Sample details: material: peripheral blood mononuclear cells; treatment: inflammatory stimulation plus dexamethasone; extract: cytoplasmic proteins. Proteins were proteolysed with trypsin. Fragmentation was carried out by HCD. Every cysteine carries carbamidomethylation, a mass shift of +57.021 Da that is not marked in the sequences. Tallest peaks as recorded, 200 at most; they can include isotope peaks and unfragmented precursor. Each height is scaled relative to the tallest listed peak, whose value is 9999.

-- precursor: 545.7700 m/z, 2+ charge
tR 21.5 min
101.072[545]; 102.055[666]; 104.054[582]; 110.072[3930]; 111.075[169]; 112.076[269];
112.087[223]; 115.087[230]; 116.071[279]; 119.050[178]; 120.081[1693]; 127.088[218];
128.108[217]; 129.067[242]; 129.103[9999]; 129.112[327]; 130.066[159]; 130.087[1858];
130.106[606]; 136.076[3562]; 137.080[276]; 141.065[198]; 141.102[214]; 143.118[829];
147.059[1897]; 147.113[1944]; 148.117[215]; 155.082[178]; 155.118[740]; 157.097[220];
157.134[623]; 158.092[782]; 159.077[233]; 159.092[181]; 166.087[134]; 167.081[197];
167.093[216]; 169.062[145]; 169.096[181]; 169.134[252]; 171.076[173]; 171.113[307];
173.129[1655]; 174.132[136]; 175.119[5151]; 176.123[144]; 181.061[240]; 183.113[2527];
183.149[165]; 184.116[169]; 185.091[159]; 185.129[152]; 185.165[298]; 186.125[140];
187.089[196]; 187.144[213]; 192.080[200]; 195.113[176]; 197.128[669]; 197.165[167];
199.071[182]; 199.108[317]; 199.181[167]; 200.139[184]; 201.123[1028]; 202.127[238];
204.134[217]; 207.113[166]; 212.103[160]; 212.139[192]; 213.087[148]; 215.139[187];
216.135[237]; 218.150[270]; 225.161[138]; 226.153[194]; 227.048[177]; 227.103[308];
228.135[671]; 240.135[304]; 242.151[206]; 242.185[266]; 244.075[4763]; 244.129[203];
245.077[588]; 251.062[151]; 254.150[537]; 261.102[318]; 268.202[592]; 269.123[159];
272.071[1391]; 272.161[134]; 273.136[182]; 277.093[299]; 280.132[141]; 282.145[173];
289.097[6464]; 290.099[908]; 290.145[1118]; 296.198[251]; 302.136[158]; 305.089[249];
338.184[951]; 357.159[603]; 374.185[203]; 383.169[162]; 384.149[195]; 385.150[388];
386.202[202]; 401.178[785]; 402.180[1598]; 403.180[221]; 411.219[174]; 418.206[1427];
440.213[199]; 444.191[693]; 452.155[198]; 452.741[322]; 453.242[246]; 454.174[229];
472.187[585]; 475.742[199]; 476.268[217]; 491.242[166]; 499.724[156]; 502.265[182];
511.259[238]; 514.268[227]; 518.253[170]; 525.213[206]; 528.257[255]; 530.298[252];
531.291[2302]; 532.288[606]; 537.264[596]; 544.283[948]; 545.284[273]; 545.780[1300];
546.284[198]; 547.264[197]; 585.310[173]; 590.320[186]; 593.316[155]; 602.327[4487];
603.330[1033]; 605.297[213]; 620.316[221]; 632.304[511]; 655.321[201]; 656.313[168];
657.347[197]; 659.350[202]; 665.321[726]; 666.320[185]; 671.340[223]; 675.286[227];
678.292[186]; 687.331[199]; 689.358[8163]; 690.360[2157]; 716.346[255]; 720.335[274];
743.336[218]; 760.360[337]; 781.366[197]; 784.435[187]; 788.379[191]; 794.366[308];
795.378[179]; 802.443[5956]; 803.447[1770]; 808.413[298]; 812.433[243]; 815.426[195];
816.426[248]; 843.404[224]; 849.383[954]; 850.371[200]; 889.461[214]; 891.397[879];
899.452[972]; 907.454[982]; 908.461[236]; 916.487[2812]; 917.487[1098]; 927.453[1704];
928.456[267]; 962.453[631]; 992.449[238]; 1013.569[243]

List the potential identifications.
[+43.0058]-MNLSAIQDR, 99%

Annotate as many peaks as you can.
175.119 y1, 290.145 y2, 418.206 y3, 531.291 y4, 602.327 y5, 689.358 y6, 802.443 y7, 916.487 y8, 289.097 b2, 402.180 b3, 158.092 y1-NH3, 401.178 y3-NH3, 514.268 y4-NH3, 784.435 y7-H2O, 899.452 y8-NH3, 272.071 b2-NH3, 472.187 b4-NH3, 655.321 b6-H2O, 656.313 b6-NH3, 147.059 a1, 261.102 a2, 374.185 a3, 141.065 internal SA-H2O, 157.134 internal AI-CO, 159.077 internal SA, 173.129 internal LS-CO, 183.113 internal LS-H2O, 185.129 internal AI, 200.139 internal NL-CO, 201.123 internal LS, 228.135 internal NL, 242.151 internal IQ, 254.150 internal LSA-H2O, 272.161 internal LSA, 386.202 internal NLSA, 101.072 imm(Q), 104.054 imm(M), 112.087 imm(R-NH3), 129.112 imm(R), 174.132 internal LS-CO isotope, 176.123 y1 isotope, 184.116 internal LS-H2O isotope, 202.127 internal LS isotope, 290.099 b2 isotope, 403.180 b3 isotope, 603.330 y5 isotope, 690.360 y6 isotope, 803.447 y7 isotope, 917.487 y8 isotope

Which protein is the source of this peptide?
ADP-ribosylation factor-like protein 8A (ARL8A, Q96BM9), residues 147 to 155 (not unique: other genes encoding it, 1).

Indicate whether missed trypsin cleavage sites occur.
Missed cleavages: none.